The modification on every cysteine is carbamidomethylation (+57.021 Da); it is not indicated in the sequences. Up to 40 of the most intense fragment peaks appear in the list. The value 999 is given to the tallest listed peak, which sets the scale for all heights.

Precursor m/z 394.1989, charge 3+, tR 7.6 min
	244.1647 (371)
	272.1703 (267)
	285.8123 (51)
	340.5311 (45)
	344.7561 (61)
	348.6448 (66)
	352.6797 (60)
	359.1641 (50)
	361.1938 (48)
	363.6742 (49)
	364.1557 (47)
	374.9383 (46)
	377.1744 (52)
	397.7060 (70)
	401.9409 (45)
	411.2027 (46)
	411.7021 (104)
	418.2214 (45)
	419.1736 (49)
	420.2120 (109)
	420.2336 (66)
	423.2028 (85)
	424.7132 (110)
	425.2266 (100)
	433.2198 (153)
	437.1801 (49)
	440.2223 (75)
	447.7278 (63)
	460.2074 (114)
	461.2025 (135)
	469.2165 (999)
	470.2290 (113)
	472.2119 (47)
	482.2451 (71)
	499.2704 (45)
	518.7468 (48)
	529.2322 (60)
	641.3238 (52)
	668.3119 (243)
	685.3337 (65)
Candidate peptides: {"RRGEEGHDPK": "90%"}
Calculated monoisotopic mass: 1179.5745 Da
Share of listed intensity explained: 47%
From protein: Heterogeneous nuclear ribonucleoprotein A3 (HNRNPA3, P51991)
Measured neutral mass: 1179.575 Da
Stretches of unproven order: R1-E4, E5-G6, P9-K10
Peak identities:
244.1647 → y(2)
411.7021 → b(7) 2+
460.2074 → b(8)-H2O 2+
469.2165 → b(8) 2+
472.2119 → int RGEE
482.2451 → b(4)-NH3
499.2704 → b(4)
668.3119 → b(6)-NH3
685.3337 → b(6)

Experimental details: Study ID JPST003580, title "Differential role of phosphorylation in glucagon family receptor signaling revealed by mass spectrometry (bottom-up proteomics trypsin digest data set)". Sampled organism(s): Homo sapiens. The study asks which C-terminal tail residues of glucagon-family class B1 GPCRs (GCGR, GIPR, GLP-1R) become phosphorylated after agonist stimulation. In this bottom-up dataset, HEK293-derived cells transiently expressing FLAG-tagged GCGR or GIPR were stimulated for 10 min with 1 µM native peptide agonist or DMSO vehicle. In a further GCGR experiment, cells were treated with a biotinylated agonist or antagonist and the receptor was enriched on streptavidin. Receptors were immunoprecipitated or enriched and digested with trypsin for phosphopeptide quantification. Enzymatic digestion was performed using trypsin.